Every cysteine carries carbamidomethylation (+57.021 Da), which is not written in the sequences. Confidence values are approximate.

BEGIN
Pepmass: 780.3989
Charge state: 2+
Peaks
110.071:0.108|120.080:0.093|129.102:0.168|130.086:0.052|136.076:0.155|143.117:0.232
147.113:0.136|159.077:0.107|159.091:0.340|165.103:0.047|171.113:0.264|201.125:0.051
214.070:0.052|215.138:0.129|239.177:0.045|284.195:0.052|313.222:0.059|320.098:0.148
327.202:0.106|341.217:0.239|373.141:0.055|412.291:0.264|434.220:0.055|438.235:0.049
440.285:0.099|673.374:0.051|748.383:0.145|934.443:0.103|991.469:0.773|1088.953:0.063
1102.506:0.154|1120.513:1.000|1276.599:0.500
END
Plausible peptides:
  GILGVEGGELNSTAS[+27.9949]K: toss-up
  GILGVEGGELNST[+27.9949]ASK: long shot
  GILGVEGGELNS[+27.9949]TASK: long shot
Ion assignments for the first candidate: 147.113 -> y(1); 434.220 -> y(4); 748.383 -> y(7); 934.443 -> y(9); 991.469 -> y(10); 1120.513 -> y(11); 1276.599 -> y(13); 171.113 -> b(2); 284.195 -> b(3); 341.217 -> b(4); 440.285 -> b(5); 129.102 -> y(1)-H2O; 130.086 -> y(1)-NH3; 1102.506 -> y(11)-H2O; 143.117 -> a(2); 313.222 -> a(4); 412.291 -> a(5); 373.141 -> internal EGGE

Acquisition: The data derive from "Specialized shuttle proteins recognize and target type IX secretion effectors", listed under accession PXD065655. The sample derives from Flavobacterium johnsoniae. The proteins had been digested by trypsin. Instrument: Q Exactive Plus. Fragment m/z values are singly charged equivalents where a charge could be assigned, and as recorded otherwise.